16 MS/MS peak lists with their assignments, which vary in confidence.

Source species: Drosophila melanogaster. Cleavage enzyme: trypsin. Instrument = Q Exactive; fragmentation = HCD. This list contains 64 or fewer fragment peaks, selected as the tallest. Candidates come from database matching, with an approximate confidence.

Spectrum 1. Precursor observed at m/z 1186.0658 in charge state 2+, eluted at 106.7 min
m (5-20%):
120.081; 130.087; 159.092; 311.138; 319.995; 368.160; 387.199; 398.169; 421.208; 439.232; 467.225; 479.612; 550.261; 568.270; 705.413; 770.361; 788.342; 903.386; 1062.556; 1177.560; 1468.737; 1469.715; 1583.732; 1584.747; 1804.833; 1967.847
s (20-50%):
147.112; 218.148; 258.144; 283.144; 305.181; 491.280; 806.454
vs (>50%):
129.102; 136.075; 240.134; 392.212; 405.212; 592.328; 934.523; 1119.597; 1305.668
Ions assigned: nothing assigned
Potential peptides: no reliable match
Precursor neutral mass: 2370.117 Da

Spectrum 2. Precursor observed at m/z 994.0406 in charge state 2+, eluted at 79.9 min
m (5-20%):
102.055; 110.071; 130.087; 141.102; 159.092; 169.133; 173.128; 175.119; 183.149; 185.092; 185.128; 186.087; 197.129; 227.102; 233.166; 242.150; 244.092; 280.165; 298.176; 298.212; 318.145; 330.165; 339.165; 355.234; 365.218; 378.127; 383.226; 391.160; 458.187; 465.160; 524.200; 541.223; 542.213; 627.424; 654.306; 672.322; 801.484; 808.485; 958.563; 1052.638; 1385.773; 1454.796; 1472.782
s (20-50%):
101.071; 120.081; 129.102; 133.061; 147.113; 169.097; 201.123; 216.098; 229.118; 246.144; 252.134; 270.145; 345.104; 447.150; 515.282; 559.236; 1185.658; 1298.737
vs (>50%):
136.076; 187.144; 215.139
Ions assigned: nothing assigned
Potential peptides: none found
Precursor neutral mass: 1986.067 Da

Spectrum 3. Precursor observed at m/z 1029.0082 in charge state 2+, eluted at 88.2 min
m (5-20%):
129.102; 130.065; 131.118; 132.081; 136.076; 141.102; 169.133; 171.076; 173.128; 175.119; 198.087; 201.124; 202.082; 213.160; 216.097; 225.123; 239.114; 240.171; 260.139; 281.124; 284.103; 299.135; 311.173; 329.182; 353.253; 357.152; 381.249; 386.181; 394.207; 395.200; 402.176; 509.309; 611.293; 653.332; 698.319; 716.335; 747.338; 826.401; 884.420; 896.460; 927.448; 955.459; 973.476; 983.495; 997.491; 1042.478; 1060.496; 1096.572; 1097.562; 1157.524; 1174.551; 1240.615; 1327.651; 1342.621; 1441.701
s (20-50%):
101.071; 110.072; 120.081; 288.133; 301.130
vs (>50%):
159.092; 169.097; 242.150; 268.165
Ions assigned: nothing assigned
Potential peptides: none found
Precursor neutral mass: 2056.002 Da

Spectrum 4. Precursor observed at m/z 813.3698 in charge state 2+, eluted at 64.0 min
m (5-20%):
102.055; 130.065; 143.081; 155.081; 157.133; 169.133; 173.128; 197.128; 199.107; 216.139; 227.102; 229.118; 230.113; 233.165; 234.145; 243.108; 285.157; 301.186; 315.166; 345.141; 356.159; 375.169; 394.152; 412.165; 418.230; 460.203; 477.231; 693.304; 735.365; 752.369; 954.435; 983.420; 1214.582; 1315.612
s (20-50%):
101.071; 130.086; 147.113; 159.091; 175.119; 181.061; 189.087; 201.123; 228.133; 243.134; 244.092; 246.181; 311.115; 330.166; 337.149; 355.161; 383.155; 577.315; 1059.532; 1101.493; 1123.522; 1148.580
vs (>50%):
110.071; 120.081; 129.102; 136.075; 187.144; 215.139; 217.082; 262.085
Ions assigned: 101.071 Imm-Q, 110.071 Imm-H, 120.081 Imm-F, 175.119 y1, 311.115 b2, 394.152 b3-H2O, 412.165 b3, 752.369 y6, 954.435 y8, 1101.493 y9, 1214.582 y10, 1315.612 y11
Potential peptides:
  [Acetyl]-MHTLFSDQNSFTR, 65%
Precursor neutral mass: 1624.725 Da

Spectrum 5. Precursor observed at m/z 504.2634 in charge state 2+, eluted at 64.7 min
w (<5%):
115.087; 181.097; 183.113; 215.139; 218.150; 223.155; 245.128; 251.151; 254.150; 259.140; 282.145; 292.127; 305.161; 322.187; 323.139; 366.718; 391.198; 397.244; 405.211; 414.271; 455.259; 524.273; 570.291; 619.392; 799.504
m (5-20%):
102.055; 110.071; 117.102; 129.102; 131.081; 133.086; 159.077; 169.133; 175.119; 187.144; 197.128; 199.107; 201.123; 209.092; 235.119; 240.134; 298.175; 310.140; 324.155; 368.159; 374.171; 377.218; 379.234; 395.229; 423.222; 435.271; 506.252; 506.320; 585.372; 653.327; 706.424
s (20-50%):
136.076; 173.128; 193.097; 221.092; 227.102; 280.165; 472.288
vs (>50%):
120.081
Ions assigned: nothing assigned
Potential peptides: unknown
Precursor neutral mass: 1006.512 Da

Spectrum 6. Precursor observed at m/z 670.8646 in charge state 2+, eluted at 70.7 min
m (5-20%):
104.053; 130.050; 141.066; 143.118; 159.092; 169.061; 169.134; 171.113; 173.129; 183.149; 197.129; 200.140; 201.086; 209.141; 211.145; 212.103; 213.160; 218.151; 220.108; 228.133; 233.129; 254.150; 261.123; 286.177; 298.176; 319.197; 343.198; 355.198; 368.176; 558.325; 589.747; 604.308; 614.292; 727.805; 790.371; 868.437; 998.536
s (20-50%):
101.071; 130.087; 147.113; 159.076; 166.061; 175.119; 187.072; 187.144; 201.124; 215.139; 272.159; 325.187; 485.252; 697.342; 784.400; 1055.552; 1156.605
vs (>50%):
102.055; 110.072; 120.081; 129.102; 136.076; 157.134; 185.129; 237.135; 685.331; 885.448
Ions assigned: nothing assigned
Potential peptides: none found
Precursor neutral mass: 1339.715 Da

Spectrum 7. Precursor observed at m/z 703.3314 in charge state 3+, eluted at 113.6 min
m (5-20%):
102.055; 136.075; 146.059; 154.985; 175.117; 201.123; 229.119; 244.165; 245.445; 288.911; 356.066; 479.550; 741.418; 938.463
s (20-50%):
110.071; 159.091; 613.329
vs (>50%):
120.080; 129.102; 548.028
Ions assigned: nothing assigned
Potential peptides: no reliable match
Precursor neutral mass: 2106.972 Da

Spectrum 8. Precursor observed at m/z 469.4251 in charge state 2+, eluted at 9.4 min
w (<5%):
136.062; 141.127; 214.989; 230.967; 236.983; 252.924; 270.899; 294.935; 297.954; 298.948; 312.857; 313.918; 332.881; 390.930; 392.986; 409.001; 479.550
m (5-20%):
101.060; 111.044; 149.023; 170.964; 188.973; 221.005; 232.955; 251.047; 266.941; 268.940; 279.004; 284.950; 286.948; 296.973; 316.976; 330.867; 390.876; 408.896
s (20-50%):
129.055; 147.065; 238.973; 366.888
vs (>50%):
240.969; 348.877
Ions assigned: nothing assigned
Potential peptides: no confident match
Precursor neutral mass: 936.836 Da

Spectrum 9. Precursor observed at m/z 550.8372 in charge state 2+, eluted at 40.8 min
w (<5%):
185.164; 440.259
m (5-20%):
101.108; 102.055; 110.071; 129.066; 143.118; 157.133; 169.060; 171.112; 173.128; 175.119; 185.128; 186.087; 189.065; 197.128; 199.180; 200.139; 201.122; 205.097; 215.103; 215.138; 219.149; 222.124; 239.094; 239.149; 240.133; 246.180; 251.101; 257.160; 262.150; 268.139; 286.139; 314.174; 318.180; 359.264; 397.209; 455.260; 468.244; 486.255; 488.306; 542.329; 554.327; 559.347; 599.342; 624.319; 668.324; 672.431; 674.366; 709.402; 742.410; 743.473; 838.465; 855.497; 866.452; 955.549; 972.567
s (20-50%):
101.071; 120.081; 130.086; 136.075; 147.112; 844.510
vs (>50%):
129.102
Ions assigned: 101.108 a1, 102.055 Imm-E, 129.102 y1-H2O, 130.086 y1-NH3, 147.112 y1, 240.133 b2-H2O, 246.180 y2, 359.264 y3, 542.329 p-NH3^2+, 742.410 b6, 838.465 b7-NH3, 855.497 b7, 955.549 y8-NH3, 972.567 y8
Potential peptides:
  KENEKLLVK, 70%
Precursor neutral mass: 1099.660 Da

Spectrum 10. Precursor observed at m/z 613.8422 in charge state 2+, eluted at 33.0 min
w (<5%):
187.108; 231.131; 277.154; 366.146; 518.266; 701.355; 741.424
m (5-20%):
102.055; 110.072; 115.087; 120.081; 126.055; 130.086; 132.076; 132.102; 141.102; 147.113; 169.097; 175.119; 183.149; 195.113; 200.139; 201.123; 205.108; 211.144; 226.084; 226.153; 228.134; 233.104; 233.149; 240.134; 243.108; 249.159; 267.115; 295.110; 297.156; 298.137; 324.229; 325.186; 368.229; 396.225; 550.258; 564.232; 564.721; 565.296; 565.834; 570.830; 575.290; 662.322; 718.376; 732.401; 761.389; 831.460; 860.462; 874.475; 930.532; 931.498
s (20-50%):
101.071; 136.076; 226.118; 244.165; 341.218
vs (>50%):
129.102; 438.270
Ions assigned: 101.071 Imm-Q, 115.087 a2, 175.119 y1, 240.134 b3, 518.266 y4, 575.290 y5, 662.322 y6, 761.389 y7, 874.475 y8
Potential peptides:
  AAPIIVSGSQQR, 90%
Molecular formula: C52H91N17O17; Mass error: -6.5 ppm; Cleavages seen: 7 of 11; Source protein: Autophagy-related protein 2 (Atg2, Q9VZX7); Species: Drosophila melanogaster; Precursor neutral mass: 1225.670 Da

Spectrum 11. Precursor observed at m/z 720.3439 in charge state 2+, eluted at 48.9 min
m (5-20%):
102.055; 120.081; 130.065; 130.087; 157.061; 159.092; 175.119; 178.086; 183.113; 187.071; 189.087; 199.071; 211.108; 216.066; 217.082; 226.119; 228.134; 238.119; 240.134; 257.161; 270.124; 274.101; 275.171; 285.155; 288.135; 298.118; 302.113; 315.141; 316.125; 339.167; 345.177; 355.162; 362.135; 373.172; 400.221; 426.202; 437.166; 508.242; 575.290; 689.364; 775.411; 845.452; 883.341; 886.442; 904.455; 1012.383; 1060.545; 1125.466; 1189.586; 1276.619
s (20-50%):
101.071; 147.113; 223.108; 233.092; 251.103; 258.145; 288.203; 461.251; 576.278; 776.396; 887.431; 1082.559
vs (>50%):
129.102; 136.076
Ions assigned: nothing assigned
Potential peptides: none found
Precursor neutral mass: 1438.673 Da

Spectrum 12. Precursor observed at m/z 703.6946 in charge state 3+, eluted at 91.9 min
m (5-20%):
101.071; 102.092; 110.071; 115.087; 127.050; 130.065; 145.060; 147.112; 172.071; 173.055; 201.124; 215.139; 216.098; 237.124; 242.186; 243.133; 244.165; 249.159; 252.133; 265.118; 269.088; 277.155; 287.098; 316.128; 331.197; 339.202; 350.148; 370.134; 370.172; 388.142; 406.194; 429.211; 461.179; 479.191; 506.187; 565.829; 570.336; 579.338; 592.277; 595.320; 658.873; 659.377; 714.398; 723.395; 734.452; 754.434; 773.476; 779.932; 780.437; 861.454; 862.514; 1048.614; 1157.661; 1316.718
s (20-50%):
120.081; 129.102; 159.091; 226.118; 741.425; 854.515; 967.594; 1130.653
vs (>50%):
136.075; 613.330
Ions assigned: nothing assigned
Potential peptides: unassigned
Precursor neutral mass: 2108.062 Da

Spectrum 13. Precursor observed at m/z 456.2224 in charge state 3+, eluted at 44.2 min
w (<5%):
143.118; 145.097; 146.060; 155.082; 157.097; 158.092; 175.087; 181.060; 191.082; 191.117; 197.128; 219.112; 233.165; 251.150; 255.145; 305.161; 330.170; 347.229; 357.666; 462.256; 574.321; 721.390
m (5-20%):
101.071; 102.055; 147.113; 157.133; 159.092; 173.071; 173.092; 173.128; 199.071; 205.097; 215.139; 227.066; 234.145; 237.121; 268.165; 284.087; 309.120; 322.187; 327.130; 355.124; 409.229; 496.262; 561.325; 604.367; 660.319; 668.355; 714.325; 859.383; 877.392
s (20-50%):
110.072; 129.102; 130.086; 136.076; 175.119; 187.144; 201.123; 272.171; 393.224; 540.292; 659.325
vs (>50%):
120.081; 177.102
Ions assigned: nothing assigned
Potential peptides: unassigned
Precursor neutral mass: 1365.645 Da

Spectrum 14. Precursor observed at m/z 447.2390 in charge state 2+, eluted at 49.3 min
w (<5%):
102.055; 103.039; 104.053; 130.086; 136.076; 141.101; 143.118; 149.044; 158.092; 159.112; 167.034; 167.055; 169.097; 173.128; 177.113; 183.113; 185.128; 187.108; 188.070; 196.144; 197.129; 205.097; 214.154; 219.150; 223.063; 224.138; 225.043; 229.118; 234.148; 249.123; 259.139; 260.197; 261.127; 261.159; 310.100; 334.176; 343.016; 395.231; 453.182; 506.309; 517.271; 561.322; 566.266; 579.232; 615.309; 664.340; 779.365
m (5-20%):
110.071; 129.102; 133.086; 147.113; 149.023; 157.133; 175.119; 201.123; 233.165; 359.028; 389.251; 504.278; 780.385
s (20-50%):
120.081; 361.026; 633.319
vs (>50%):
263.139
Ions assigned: 102.055 Imm-E, 120.081 Imm-F, 158.092 y1-NH3, 175.119 y1, 233.165 a2, 259.139 y2-NH3, 261.159 b2, 389.251 y3, 504.278 y4, 615.309 y5-H2O, 633.319 y5, 780.385 y6
Potential peptides:
  LFEDLTR, 90%
Molecular formula: C40H64N10O13; Mass error: -2.2 ppm; Cleavages seen: 5 of 6; Source protein: Serine/threonine-protein kinase CG17528 (CG17528, Q7PLI7); Species: Drosophila melanogaster; Precursor neutral mass: 892.463 Da

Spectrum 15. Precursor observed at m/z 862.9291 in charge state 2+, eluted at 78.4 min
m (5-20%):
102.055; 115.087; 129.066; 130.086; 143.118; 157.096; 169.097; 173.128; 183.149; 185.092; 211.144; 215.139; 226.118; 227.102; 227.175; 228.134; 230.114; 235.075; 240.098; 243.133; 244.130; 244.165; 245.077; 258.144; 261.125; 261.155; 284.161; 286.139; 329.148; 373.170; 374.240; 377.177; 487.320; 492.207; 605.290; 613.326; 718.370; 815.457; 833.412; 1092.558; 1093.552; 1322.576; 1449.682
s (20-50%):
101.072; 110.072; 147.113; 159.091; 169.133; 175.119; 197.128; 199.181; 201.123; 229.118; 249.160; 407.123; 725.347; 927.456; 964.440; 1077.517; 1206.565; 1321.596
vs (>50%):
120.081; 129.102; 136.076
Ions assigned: 101.072 Imm-Q, 102.055 Imm-E, 129.102 y1-H2O, 130.086 y1-NH3, 136.076 Imm-Y, 147.113 y1, 235.075 b2, 244.130 y2-NH3, 261.155 y2, 374.240 y3, 407.123 b4, 487.320 y4, 815.457 y7, 1092.558 y9, 1093.552 y9 isotope
Potential peptides:
  M[Oxidation]SGDLLNYAQELINK, 98%
Molecular formula: C74H121N19O26S; Mass error: -0.8 ppm; Cleavages seen: 8 of 14; Source protein: SWI/SNF-related matrix-associated actin-dependent regulator of chromatin subfamily A containing DEAD/H box 1 homolog (Etl1, Q9VL72); Species: Drosophila melanogaster; Precursor neutral mass: 1723.844 Da

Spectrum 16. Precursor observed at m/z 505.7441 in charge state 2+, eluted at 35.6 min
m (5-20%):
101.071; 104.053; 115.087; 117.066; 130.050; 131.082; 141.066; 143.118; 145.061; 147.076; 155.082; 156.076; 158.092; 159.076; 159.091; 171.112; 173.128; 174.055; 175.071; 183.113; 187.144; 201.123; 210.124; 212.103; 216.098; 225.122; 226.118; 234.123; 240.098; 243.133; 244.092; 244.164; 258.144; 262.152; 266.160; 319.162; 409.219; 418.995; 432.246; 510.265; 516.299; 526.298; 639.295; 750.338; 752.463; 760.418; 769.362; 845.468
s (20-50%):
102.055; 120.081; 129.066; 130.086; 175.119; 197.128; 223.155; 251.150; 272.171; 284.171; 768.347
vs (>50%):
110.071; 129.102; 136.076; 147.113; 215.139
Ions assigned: 102.055 a1, 120.081 Imm-F, 158.092 y1-NH3, 175.119 y1, 215.139 a2, 225.122 b2-H2O, 243.133 b2, 262.152 y2, 409.219 y3, 510.265 y4, 750.338 y6-H2O, 768.347 y6
Potential peptides:
  ELEETFSR, 85%
Molecular formula: C43H67N11O17; Mass error: +2.0 ppm; Cleavages seen: 5 of 7; Source protein: DNA polymerase delta catalytic subunit (PolD1, P54358); Species: Drosophila melanogaster; Precursor neutral mass: 1009.474 Da